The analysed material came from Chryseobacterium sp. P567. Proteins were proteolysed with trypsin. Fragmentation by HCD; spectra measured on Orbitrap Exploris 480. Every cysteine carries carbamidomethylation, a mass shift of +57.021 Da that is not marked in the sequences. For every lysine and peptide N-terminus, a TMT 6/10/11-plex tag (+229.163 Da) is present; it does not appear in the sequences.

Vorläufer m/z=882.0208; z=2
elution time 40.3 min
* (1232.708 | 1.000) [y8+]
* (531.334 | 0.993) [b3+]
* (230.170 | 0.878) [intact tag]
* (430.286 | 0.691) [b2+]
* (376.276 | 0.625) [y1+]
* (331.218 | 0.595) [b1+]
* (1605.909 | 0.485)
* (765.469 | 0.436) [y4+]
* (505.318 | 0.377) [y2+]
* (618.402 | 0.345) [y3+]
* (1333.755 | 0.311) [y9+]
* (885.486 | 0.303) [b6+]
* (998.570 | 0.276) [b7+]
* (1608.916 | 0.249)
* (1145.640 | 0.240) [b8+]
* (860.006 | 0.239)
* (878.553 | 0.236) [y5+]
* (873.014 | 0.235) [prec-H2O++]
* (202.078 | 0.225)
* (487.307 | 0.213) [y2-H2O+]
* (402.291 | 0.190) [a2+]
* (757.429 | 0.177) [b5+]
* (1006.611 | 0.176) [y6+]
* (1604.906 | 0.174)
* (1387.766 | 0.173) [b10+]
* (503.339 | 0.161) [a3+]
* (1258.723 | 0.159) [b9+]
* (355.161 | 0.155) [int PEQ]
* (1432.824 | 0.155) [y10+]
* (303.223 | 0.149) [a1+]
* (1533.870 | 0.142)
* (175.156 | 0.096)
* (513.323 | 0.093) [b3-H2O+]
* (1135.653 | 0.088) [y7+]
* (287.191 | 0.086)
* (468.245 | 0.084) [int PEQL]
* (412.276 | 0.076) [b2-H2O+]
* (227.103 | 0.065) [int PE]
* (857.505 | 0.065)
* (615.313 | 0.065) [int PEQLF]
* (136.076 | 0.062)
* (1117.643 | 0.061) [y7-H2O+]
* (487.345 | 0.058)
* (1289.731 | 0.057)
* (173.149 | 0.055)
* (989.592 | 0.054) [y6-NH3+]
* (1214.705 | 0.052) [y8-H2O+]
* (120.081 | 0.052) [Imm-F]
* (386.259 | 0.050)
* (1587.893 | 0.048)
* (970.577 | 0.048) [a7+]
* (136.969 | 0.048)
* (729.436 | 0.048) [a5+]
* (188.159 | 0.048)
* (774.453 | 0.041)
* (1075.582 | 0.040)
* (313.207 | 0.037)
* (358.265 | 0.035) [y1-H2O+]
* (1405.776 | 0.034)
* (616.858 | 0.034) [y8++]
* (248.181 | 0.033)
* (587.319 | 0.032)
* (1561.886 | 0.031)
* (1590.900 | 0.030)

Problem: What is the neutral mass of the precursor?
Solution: With 1.00728 as the proton mass, (m/z − 1.00728) × 2 = 1762.027 Da.

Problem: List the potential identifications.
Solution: TVTPEQLFLEK (very high, 99%)

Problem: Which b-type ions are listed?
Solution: b1, b2, b3, b5, b6, b7, b8, b9 and b10.

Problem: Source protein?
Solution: Nitroreductase (EU348_05305, A0A411DJU4, Chryseobacterium indologenes), residues 74 to 84.